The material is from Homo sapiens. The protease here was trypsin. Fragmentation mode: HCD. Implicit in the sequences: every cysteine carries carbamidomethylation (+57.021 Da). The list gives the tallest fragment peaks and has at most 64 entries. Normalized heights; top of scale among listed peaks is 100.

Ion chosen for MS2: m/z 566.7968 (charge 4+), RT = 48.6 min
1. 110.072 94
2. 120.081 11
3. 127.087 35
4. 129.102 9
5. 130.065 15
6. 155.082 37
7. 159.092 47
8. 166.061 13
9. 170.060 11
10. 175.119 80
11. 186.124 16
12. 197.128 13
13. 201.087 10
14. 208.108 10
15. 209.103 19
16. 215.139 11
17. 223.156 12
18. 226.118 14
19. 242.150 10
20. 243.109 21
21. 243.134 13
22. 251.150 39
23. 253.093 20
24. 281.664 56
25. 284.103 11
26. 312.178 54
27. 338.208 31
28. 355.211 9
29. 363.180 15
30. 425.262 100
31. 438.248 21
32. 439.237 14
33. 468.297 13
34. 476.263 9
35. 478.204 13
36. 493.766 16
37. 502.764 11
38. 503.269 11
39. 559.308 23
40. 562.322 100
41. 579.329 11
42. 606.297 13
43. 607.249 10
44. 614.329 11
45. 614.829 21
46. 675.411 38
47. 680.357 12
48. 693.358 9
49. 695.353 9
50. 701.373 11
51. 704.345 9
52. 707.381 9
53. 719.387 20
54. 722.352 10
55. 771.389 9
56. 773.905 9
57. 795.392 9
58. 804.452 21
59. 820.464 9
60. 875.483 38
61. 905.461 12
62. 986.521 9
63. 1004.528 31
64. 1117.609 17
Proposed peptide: GPAHDKLWNQLEAEIHLHR 0.99
Modifications: none; Elemental formula: C101H154N32O28; Error: -1.3 ppm; Explained intensity: 85%; Protein: Golgi-associated PDZ and coiled-coil motif-containing protein (GOPC, Q9HD26); Protein's organism: Homo sapiens; Measured neutral mass: 2263.158 Da; Order not shown by the fragments: G1-P2, N9-Q10
Explained peaks:
m/z 110.072: Imm-H
m/z 127.087: a2
m/z 155.082: b2
m/z 159.092: Imm-W
m/z 175.119: y1
m/z 201.087: int(EA)
m/z 208.108: b3-H2O
m/z 209.103: int(AH)
m/z 215.139: int(LE-CO)
m/z 223.156: int(IH-CO)
m/z 226.118: b3
m/z 242.150: int(QL)
m/z 243.109: int(NQ)
m/z 243.134: int(LE)
m/z 251.150: int(IH)
m/z 253.093: int(HD)
m/z 281.664: y4++
m/z 312.178: y2
m/z 338.208: y5++
m/z 363.180: b4
m/z 425.262: y3
m/z 438.248: y7++
m/z 478.204: b5
m/z 493.766: y8-H2O++
m/z 502.764: y8++
m/z 503.269: y8++ M+1
m/z 559.308: y9++
m/z 562.322: y4
m/z 606.297: b6
m/z 614.329: y10-H2O++
m/z 614.829: y10-NH3++
m/z 675.411: y5
m/z 680.357: y11++
m/z 695.353: b12++
m/z 701.373: b7-H2O
m/z 719.387: b7
m/z 722.352: b13-NH3++
m/z 795.392: b14++
m/z 804.452: y6
m/z 875.483: y7
m/z 905.461: b8
m/z 986.521: y8-H2O
m/z 1004.528: y8
m/z 1117.609: y9